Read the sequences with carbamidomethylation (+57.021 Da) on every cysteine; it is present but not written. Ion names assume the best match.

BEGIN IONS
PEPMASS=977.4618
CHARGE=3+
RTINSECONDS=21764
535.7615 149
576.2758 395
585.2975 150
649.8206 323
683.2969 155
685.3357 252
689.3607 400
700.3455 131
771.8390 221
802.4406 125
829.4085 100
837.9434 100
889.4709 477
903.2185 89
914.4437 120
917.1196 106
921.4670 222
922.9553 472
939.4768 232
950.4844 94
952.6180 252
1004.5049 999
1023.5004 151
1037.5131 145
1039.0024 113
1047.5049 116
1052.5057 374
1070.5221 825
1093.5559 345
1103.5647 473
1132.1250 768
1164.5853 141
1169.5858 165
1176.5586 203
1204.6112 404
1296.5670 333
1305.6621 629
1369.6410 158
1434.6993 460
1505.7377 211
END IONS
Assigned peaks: b14++ = 771.84, y7 = 829.41, y9 = 1047.50, y10 = 1176.56
Possible sequences:
1. FVGTSTHPEDNIEDLVEAFAYFDVSK	0.60

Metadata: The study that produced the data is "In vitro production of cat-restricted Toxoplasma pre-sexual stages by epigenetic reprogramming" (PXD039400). The study covers Homo sapiens and Toxoplasma gondii RH. Conditions of this sample: strain: RH AP2XII-1 mAID / AP2XI-2 mAID; material: infected human foreskin fibroblast cells; genotype: AP2XII-1 and AP2XI-2 conditional double knockdown (auxin-inducible degron); treatment: indole-3-acetic acid (AP2 depletion); time: 48 h; medium: DMEM with 10% fetal bovine serum. Enzymatic digestion was performed using trypsin. What were the spectra measured on? Q Exactive HF.